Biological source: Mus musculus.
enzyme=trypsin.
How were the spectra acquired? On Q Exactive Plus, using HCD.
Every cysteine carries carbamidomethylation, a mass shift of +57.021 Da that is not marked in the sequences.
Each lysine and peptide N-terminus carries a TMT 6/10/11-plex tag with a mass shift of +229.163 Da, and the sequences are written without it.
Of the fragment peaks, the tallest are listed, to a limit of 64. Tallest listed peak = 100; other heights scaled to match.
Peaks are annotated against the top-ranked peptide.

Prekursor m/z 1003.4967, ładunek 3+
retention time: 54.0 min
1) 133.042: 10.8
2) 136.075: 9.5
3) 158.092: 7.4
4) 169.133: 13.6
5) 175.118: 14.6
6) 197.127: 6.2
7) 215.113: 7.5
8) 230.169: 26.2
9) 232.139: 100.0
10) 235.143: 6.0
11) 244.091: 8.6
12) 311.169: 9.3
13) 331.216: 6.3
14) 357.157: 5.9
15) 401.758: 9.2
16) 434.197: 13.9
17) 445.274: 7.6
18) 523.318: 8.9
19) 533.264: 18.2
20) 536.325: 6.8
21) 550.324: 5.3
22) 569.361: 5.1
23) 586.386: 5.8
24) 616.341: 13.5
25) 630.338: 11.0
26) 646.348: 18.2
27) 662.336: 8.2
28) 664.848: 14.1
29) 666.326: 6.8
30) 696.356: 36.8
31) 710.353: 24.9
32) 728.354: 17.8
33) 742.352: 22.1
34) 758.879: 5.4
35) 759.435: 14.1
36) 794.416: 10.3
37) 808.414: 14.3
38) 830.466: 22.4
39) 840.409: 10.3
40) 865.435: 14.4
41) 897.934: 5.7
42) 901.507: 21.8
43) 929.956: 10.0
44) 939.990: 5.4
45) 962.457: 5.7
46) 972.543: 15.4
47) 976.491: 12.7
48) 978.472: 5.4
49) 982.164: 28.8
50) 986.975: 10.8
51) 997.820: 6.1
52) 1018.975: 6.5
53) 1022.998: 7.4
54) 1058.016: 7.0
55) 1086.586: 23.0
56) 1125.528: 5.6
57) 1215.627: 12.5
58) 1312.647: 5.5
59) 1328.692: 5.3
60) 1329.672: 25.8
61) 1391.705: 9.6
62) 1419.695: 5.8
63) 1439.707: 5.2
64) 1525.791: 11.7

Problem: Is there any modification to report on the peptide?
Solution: Yes, it carries oxidation on M7.

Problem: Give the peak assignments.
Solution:
imm. C(cam): 133.042
y1-NH3: 158.092
int PV-CO: 169.133
y1: 175.118
int PV: 197.127
y2-NH3: 215.113
whole tag: 230.169
y2: 232.139
int NE: 244.091
int PVN: 311.169
b1: 331.216
int CPV: 357.157
y4: 434.197
y5: 533.264
b3-NH3: 569.361
b3: 586.386
y6: 646.348
b9++: 662.336
b10++: 742.352
y7: 759.435
y8: 830.466
b12++: 840.409
y9: 901.507
y10: 972.543
p-CH4SO+++: 982.164
p-NH3+++: 997.820
b15++: 1018.975
y11: 1086.586
b18++: 1125.528
y12: 1215.627
y13-NH3: 1312.647
y13: 1329.672
b10-CH4SO: 1419.695
y15: 1525.791

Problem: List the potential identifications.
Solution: TVRPFSM(+15.99)VCCPVNENAAALIVSDGR, 0.99

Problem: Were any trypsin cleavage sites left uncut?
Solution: No missed sites.

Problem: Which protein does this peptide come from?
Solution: WD repeat-containing protein 11 (Wdr11, Q8K1X1), residues 355 to 379.

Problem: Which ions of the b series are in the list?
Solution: b1, b3, b9, b10, b12, b15 and b18.